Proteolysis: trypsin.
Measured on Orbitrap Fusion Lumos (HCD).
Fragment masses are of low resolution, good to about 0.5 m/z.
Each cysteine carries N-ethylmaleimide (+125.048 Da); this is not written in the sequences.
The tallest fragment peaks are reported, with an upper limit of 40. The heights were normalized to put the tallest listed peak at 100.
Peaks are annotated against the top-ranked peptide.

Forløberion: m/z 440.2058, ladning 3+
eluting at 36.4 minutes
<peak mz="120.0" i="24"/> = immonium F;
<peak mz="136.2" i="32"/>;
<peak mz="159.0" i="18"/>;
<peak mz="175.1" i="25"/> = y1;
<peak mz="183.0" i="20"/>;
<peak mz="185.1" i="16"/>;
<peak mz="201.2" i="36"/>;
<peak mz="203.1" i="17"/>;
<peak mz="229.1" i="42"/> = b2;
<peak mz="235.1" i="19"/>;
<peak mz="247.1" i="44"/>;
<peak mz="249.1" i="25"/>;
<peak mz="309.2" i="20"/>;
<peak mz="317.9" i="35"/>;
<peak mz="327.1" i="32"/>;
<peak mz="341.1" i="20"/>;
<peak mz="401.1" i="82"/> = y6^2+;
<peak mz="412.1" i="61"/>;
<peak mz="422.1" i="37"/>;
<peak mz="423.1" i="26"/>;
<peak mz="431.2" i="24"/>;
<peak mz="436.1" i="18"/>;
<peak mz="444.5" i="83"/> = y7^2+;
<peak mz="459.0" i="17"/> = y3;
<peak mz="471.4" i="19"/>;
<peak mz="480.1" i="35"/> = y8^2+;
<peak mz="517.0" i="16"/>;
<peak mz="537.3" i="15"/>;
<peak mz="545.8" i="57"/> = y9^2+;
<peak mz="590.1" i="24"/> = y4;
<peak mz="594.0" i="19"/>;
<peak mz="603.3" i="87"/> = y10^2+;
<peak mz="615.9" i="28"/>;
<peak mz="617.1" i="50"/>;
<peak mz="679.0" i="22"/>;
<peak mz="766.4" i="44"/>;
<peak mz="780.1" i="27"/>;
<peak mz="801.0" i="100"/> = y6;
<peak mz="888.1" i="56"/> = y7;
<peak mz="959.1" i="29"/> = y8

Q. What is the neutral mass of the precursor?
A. 1317.596 Da, the result of (m/z minus 1.00728) times 3.

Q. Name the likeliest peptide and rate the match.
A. IDMASPNMHFR
Confidence in the match: high, 99%

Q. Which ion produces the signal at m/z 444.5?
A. At m/z 444.5: y7^2+, corresponding to the last 7 residues (SPNMHFR), charge 2+.

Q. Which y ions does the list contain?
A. y1, y3, y4, y6, y7, y8, y9 and y10.